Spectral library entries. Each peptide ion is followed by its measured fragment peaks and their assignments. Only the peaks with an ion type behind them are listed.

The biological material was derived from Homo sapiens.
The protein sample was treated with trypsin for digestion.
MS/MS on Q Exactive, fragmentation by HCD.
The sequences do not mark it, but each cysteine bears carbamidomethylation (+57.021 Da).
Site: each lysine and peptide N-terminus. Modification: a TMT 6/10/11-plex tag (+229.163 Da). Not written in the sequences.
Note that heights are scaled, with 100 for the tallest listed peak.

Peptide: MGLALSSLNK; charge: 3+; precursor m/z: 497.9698
(602.354,100) b(4)|(490.319,73) y(2)|(531.317,70) b(3)|(230.170,52) intact tag|
(376.276,34) y(1)|(418.232,28) b(2)|(503.321,22) a(3)|(473.292,16) y(2)-17|
(715.438,16) b(5)|(784.458,14) b(6)-18|(603.404,13) y(3)|(173.128,13) int(LS-28)|
(574.358,12) a(4)|(871.491,11) b(7)-18|(690.434,10) y(4)|(361.210,8) b(1)|
(777.467,8) y(5)|(802.468,8) b(6)|(183.113,5) int(LS-18)|(687.445,4) a(5)|
(333.216,4) a(1)|(889.501,3) b(7)|(201.124,3) int(LS)
Match confidence: 0.99

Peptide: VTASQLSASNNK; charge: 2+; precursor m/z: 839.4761
(230.170,100) intact tag|(329.239,38) b(1)|(301.244,30) a(1)|(376.275,28) y(1)|
(849.462,27) y(6)|(716.414,23) b(5)|(691.393,23) y(4)|(829.497,21) b(6)|
(430.286,20) b(2)|(1349.718,20) y(11)|(830.967,17) p-17^2+|(588.355,15) b(4)|
(1177.634,15) y(9)|(916.528,14) b(7)|(501.323,13) b(3)|(762.430,11) y(5)|
(698.401,7) b(5)-18|(490.320,6) y(2)|(962.542,6) y(7)|(688.419,5) a(5)|
(604.363,5) y(3)|(473.330,4) a(3)
Match confidence: 0.99

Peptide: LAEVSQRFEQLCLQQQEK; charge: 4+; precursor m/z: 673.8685
(709.386,100) b(10)^2+|(376.276,76) y(1)|(230.170,71) intact tag|(505.318,55) y(2)|
(765.928,50) b(11)^2+|(845.944,48) b(12)^2+|(645.356,43) b(9)^2+|(633.378,41) y(3)|
(543.334,26) b(3)|(761.436,22) y(4)|(744.411,18) y(4)-17|(343.254,17) b(1)|
(133.043,16) C(cam) immonium|(616.352,16) y(3)-17|(120.081,15) F immonium|(642.404,15) b(4)|
(487.308,14) y(2)-18|(507.300,10) b(7)^2+|(372.217,10) y(4)-18^2+|(743.426,9) y(4)-18|
(414.292,8) b(2)
Match confidence: 0.99

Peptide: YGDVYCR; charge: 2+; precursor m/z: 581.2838
(230.170,100) intact tag|(565.282,99) b(3)|(175.119,57) y(1)|(597.281,49) y(4)|
(136.076,48) Y immonium|(664.351,47) b(4)|(318.123,25) y(2)-17|(158.092,15) y(1)-17|
(827.414,14) b(5)|(133.043,11) C(cam) immonium|(769.332,10) y(6)|(799.416,9) a(5)|
(481.186,8) y(3)-17|(365.239,5) a(1)
Match confidence: 0.98